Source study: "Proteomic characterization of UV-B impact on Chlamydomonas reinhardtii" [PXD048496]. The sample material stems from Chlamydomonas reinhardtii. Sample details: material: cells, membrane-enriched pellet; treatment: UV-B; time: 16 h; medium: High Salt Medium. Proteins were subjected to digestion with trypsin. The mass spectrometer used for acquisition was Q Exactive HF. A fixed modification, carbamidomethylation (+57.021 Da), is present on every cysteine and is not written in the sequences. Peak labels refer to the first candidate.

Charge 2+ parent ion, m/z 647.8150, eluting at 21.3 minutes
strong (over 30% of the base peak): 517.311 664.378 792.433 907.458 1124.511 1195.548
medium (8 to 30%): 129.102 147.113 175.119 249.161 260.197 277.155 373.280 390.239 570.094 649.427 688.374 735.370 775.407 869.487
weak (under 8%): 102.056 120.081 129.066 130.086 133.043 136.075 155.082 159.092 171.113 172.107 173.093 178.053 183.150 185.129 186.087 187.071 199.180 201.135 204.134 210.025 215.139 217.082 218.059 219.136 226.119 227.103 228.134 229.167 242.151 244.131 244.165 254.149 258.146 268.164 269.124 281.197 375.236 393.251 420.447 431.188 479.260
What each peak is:
| m/z | ion |
|---|---|
| 175.119 | y1 |
| 375.236 | y3 |
| 517.311 | y5 |
| 664.378 | y6 |
| 792.433 | y7 |
| 907.458 | y8 |
| 1124.511 | y10 |
| 1195.548 | y11 |
| 171.113 | b2 |
| 228.134 | b3 |
| 775.407 | y7-NH3 |
| 129.066 | internal-AG |
| 218.059 | internal-GC |
| 120.081 | immonium F |
| 133.043 | immonium C(cam) |
Peptide candidates:
1. VAGCDQFAASIR (high, 99%)
Mods: only the fixed ones
Calculated mass: 1293.6136 Da
Error: +1.4 ppm
Source protein: BP28 C-terminal domain-containing protein (CHLRE_12g548000v5, A0A2K3D6D3)
Protein's organism: Chlamydomonas reinhardtii
Order not shown by the fragments: S10-I11